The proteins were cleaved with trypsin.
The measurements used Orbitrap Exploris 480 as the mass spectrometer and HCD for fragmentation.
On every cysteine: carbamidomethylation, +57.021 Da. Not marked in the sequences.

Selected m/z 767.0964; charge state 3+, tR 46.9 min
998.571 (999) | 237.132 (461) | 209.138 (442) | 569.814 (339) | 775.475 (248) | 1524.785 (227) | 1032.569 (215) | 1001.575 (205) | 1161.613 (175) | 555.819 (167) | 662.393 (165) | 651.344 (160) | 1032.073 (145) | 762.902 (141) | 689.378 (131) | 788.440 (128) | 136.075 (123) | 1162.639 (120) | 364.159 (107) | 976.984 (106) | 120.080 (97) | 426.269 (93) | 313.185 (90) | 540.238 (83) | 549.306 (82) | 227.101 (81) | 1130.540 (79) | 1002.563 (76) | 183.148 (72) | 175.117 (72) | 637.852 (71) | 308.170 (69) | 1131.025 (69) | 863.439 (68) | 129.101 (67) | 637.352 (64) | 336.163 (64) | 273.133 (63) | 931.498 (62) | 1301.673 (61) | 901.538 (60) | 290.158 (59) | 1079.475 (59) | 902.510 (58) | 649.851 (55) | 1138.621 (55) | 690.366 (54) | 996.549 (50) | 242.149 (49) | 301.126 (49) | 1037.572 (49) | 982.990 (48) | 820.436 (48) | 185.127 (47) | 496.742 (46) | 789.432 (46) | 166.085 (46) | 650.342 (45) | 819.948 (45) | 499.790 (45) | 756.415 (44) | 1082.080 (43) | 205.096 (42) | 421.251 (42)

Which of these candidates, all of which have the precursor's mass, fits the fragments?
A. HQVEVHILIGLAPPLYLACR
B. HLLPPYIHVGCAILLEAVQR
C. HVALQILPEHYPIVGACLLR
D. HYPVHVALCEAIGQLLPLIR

HVALQILPEHYPIVGACLLR, choice C.

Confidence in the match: 0.99
Fragment assignments: 136.08 immonium Y; 175.12 y1; 185.13 internal AL; 209.14 a2; 227.10 internal PE; 237.13 b2; 242.15 internal LQ; 273.13 internal HY-CO; 290.16 b3-H2O; 301.13 internal HY; 308.17 b3; 313.19 internal ALQ; 364.16 internal PEH; 421.25 b4; 426.27 internal ALQI; 499.79 y9 2+; 549.31 b5; 569.81 b10 2+; 649.85 y11 2+; 651.34 b11 2+; 662.39 b6; 689.38 y6; 756.42 b13 2+; 762.90 y13 2+; 775.48 b7; 788.44 y7; 931.50 y16-NH3 2+; 996.55 y17 2+; 998.57 y9; 1001.58 b9; 1032.07 y18 2+; 1032.57 y18 2+ isotope; 1138.62 b10; 1301.67 b11; 1524.79 y13